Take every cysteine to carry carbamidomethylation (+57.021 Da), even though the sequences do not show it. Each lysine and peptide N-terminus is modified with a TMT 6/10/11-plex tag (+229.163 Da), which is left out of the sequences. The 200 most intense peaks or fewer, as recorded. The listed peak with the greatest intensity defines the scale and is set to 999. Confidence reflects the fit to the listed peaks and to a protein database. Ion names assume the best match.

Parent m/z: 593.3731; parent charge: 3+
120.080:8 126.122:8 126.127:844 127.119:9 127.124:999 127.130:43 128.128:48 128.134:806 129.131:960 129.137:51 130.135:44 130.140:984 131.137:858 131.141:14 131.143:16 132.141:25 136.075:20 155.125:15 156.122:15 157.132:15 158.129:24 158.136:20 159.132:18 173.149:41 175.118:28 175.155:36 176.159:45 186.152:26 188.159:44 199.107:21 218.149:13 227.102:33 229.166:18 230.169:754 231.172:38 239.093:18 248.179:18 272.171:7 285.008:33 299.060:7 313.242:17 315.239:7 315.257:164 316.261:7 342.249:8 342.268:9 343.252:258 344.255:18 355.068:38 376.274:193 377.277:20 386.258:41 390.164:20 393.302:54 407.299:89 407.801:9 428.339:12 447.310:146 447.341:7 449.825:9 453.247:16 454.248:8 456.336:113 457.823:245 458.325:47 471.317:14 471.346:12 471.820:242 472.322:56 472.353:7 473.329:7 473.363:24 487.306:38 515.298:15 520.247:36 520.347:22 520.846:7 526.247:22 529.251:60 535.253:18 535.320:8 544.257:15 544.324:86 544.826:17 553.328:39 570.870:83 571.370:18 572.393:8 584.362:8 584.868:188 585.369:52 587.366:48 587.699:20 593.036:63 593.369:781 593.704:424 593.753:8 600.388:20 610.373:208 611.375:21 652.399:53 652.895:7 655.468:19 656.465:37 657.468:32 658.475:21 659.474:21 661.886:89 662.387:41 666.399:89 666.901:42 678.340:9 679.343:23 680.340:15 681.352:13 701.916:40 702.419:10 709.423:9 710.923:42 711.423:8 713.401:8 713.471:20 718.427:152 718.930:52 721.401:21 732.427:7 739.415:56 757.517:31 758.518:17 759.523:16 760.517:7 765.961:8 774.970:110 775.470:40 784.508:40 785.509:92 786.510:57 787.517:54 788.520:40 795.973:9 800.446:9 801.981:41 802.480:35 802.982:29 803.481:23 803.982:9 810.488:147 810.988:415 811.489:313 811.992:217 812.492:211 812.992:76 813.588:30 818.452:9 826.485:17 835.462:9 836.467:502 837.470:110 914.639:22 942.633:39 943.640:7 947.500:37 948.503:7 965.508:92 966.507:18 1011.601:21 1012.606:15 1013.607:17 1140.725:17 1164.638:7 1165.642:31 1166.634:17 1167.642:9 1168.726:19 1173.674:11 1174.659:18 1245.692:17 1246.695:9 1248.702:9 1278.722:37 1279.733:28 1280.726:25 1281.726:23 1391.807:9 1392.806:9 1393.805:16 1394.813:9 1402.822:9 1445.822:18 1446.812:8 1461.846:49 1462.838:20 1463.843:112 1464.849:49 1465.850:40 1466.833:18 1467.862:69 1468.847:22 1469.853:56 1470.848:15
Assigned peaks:
reporter: 127.124
reporter: 130.140
reporter: 129.131
reporter: 131.137
reporter: 126.127
reporter: 128.134
p³⁺: 593.369
tag ion: 230.169
y5: 836.467
p³⁺ isotope: 593.704
b1: 343.252
b4²⁺: 471.820
y3: 610.373
y1: 376.274
b6²⁺: 584.868
a1: 315.257
y8²⁺: 718.427
y2: 447.310
b2: 456.336
y5 isotope: 837.470
y6: 965.508
y7²⁺: 661.886
b7²⁺: 666.399
b3²⁺: 407.299
b4²⁺ isotope: 472.322
y4: 739.415
b6²⁺ isotope: 585.369
y8²⁺ isotope: 718.930
reporter: 129.137
reporter: 128.128
p-H2O³⁺: 587.366
reporter: 130.135
reporter: 127.130
b7²⁺ isotope: 666.901
y7²⁺ isotope: 662.387
b8²⁺: 701.916
b4: 942.633
internal-KE: 487.306
tag ion isotope: 231.172
y6-H2O: 947.500
internal-EP: 227.102
b3: 813.588
reporter isotope: 132.141
a4: 914.639
b5²⁺: 520.347
internal-EP-CO: 199.107
y4-H2O: 721.401
y3 isotope: 611.375
p-H2O³⁺ isotope: 587.699
internal-PEY: 390.164
internal-IKE: 600.388
immonium Y: 136.075
y1 isotope: 377.277
b6: 1168.726
b1 isotope: 344.255
y6 isotope: 966.507
reporter: 131.143
reporter: 131.141
a2: 428.339
internal-IK: 471.346
b8²⁺ isotope: 702.419
b3²⁺ isotope: 407.801
y8-H2O²⁺: 709.423
y5-H2O: 818.452
b8: 1402.822
reporter: 127.119
internal-KEPE: 713.401
reporter: 126.122
y6-H2O isotope: 948.503
a1 isotope: 316.261
internal-IK isotope: 472.353
b5²⁺ isotope: 520.846
b4 isotope: 943.640
Sequences that fit:
* IIKEPEYAK	0.99
PTMs: only the fixed ones; Formula: C75[13C]12H143N14[15N]3O21; Calculated mass: 1777.0958 Da; Matched intensity: 70%; Bond coverage: 8 of 8; From protein: Fungal lipase-type domain-containing protein (CHLRE_09g390615v5, A0A2K3DE56); Location: 44-52; Neutral mass: 1777.097 Da

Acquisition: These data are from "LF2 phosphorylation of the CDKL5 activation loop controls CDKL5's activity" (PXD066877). The sample is from Chlamydomonas reinhardtii. Recorded for this sample: method: TMT 6-plex, Q Exactive Plus. Enzyme used for proteolysis: trypsin. Fragmentation type: HCD.